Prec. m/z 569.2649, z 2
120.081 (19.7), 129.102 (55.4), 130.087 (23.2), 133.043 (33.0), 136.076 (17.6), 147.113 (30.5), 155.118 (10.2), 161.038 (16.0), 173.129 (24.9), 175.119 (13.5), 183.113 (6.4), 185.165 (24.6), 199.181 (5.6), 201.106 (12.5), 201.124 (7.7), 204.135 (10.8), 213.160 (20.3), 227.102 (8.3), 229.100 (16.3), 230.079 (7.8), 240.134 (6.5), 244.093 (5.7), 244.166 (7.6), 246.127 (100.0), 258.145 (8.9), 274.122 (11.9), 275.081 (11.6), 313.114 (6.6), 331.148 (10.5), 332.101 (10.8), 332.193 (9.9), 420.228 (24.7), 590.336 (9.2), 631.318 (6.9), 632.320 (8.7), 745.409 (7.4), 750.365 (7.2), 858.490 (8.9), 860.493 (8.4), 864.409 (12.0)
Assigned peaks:
y1+ +K 147.113
y3+ +C(+57.02)L 420.228
y5+ +GI 590.336
y6+ +C(+57.02) 750.365
y7+ +N 864.409
b2+ +C(+57.02)I 274.122
y1-H2O+ 129.102
y1-NH3+ 130.087
a1+ 133.043
a2+ 246.127
int NC(+57.02)G 332.101
Ranking:
#1 C(+57.02)INC(+57.02)GIC(+57.02)LK (0.99)
PTMs: carbamidomethylation on C1, carbamidomethylation on C4 and carbamidomethylation on C7
Precursor error: +1.0 ppm
Share of listed intensity explained: 49%
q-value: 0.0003
From protein: Fe-hydrogenase large subunit family protein (TDE_1277, Q73N78)
Species: Treponema denticola
Observed mass: 1136.515 Da

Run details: The sample analysed here came from Treponema denticola ATCC 35405. Sample conditions: strain: ATCC 35405. Proteolysis was carried out with trypsin. Instrument = Q Exactive; fragmentation = HCD.